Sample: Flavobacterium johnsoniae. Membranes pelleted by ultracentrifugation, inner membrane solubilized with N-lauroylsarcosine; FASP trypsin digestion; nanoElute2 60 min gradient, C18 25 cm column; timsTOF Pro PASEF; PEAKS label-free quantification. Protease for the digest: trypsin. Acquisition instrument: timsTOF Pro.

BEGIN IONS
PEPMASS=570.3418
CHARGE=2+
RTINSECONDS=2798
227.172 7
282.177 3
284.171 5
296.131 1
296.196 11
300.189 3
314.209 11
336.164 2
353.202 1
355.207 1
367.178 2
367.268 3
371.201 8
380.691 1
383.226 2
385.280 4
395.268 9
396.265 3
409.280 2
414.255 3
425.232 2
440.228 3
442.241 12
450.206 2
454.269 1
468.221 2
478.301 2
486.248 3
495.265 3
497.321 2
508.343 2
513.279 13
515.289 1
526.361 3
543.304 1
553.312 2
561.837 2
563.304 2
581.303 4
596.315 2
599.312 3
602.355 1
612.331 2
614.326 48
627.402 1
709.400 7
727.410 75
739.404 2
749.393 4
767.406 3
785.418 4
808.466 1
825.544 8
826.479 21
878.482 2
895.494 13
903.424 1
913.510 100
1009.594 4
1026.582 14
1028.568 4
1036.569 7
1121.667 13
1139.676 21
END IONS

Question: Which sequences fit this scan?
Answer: LLSVLTAASHK
Posterior probability: 0.99

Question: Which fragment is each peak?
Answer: 284.171 y2 +HK, 371.201 y3 +S, 442.241 y4 +A, 513.279 y5 +A, 614.326 y6 +T, 727.410 y7 +L, 826.479 y8 +V, 913.510 y9 +S, 1026.582 y10 +L, 227.172 b2 +LL, 314.209 b3 +S, 526.361 b5 +VL, 627.402 b6 +T, 495.265 y5-H2O, 596.315 y6-H2O, 709.400 y7-H2O, 355.207 y7-H2O²⁺, 808.466 y8-H2O, 895.494 y9-H2O, 296.196 b3-H2O, 395.268 b4-H2O, 508.343 b5-H2O, 561.837 prec-NH3²⁺, 1139.676 prec